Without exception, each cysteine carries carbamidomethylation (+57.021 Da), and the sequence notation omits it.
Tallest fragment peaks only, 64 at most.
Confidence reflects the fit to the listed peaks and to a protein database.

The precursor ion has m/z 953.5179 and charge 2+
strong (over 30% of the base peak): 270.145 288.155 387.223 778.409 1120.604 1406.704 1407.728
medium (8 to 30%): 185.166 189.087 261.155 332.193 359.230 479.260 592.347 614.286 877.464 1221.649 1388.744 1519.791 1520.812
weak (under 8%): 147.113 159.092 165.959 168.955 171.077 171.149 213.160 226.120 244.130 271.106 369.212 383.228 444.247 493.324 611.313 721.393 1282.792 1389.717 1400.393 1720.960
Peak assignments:
y1 +K: 147.113
y2 +N: 261.155
y3 +A: 332.193
y4 +F: 479.260
y5 +I: 592.347
y6 +E: 721.393
y7 +G: 778.409
y8 +V: 877.464
y11 +GSV: 1120.604
y12 +T: 1221.649
y14 +GQ: 1406.704
y15 +I: 1519.791
b2 +ST: 189.087
b3 +V: 288.155
b4 +V: 387.223
y2-NH3: 244.130
y14-NH3: 1389.717
b2-H2O: 171.077
b3-H2O: 270.145
b4-H2O: 369.212
a4: 359.230
internal VI-CO: 185.166
internal VI: 213.160
Leading candidate: STVVIGQTGSVVGEIFANK, probability 0.99
Precursor error: +0.3 ppm | Intensity explained: 78% | Residues the ladder does not order: S1-T2, G6-Q7, G9-V11

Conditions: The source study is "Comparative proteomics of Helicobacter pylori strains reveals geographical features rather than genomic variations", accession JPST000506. Experimental condition: organism: Helicobacter pylori. enzyme=trypsin.